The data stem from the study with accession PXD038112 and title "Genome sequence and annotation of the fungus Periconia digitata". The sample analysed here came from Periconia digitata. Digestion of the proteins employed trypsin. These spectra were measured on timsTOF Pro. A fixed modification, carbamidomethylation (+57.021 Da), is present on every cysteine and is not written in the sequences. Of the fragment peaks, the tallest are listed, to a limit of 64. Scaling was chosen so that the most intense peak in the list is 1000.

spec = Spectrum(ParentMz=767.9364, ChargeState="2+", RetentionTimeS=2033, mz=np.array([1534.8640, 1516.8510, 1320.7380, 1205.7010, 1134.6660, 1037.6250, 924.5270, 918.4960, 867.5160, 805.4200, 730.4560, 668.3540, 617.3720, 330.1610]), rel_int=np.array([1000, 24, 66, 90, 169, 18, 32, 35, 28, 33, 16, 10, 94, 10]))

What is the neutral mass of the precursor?
Multiplying (m/z − 1.00728) by 2 gives a neutral mass of 1533.858 Da.

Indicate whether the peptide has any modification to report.
None.

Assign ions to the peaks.
617.3720 is y5 | 730.4560 is y6 | 867.5160 is y7 | 924.5270 is y8 | 1037.6250 is y9 | 1134.6660 is y10 | 1205.7010 is y11 | 1320.7380 is y12 | 330.1610 is b3 | 668.3540 is b7 | 805.4200 is b8 | 918.4960 is b9 | 1534.8640 is parent

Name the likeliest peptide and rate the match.
TLDAPLGHIPVFVR
Probability: 0.99
Other candidates: none

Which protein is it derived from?
alpha-glucosidase (PDIGIT_LOCUS1610, A0A9W4U4C5), residues 912 to 925.

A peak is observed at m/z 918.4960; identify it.
mz=918.4960; ion=b9; description=the first 9 residues (TLDAPLGHI), charge 1+

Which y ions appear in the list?
y5, y6, y7, y8, y9, y10, y11 and y12.